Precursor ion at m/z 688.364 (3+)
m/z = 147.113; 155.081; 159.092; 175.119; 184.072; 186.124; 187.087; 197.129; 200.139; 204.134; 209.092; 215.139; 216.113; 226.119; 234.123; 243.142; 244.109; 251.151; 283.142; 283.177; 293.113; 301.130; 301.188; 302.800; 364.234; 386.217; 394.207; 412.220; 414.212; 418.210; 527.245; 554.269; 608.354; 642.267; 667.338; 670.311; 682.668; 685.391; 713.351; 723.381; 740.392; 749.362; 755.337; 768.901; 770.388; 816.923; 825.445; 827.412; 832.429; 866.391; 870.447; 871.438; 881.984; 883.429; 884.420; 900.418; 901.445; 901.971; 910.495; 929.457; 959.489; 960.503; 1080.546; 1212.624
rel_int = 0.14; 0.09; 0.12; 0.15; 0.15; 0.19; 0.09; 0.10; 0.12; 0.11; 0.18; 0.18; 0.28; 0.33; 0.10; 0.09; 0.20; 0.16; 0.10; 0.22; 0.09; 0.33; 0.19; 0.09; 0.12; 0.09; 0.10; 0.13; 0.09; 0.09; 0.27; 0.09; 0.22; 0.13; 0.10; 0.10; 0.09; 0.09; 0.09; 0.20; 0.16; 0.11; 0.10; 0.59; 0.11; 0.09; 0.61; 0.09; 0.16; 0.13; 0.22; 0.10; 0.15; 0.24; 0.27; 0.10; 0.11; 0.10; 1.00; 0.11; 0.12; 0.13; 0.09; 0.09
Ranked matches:
1) GWGLLGPRNELFDAAKYR, 99%
Mods: none; Chemical formula: C95H143N27O25; Theoretical neutral mass: 2062.0748 Da; Matched intensity: 45%; Backbone bonds with an ion: 10 of 17; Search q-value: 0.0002; Precursor neutral mass: 2062.070 Da; Stretches of unproven order: G1-W2, P7-E10, A14-Y17
Fragment assignments: 175.119 y1, 608.354 y5, 723.381 y6, 870.447 y7, 740.392 y12++, 768.901 y13++, 825.445 y14++, 881.984 y15++, 910.495 y16++, 244.109 b2, 301.130 b3, 414.212 b4, 1080.546 b10, 816.923 y14-NH3++, 901.971 y16-NH3++, 216.113 a2, 386.217 a4, 155.081 internal GP, 200.139 internal AK, 159.092 imm W

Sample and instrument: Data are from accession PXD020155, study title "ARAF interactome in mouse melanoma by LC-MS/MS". Sample species: Mus musculus. The sample: strain: NRAS-mutated mouse melanoma cells; material: cultured melanoma cells; medium: HAM F-12 with 10% fetal bovine serum; extract: anti-ARAF immunoprecipitation, on-bead tryptic digest. Proteolysis: trypsin. Note that the data were acquired on Q Exactive HF-X with HCD fragmentation.